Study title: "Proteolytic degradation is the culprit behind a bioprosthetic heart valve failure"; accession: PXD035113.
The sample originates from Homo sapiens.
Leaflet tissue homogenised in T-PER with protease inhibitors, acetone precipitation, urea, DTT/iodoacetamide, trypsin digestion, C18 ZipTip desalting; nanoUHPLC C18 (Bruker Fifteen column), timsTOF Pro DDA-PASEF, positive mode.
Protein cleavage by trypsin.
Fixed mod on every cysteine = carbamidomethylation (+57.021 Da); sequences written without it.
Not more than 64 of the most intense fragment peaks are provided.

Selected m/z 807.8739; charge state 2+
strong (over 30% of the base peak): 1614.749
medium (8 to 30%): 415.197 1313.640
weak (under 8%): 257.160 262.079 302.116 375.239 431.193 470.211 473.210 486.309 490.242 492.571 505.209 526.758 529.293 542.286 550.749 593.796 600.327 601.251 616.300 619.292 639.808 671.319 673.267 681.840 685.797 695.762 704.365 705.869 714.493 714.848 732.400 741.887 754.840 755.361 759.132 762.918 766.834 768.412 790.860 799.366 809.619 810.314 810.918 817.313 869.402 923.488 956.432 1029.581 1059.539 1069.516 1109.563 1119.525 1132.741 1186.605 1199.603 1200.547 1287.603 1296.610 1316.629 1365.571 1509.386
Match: WDIMISNHQNSNR 0.99
Modifications: none | Formula: C67H103N23O22S | Share of listed intensity explained: 62% | Bond coverage: 8 of 12 | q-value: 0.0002 | Organism: Homo sapiens | Cleavage: one end was not made by the enzyme | Order not shown by the fragments: H8-Q9, N10-R13
Annotation: {"b2": 302.12, "b3": 415.20, "y8-NH3(2+)": 470.21, "y4-NH3": 473.21, "y4": 490.24, "y12(2+)": 714.85, "y6": 755.36, "prec-NH3(2+)": 799.37, "y7": 869.40, "y8": 956.43, "y9": 1069.52, "y10": 1200.55, "y11-NH3": 1296.61, "y11": 1313.64, "prec": 1614.75}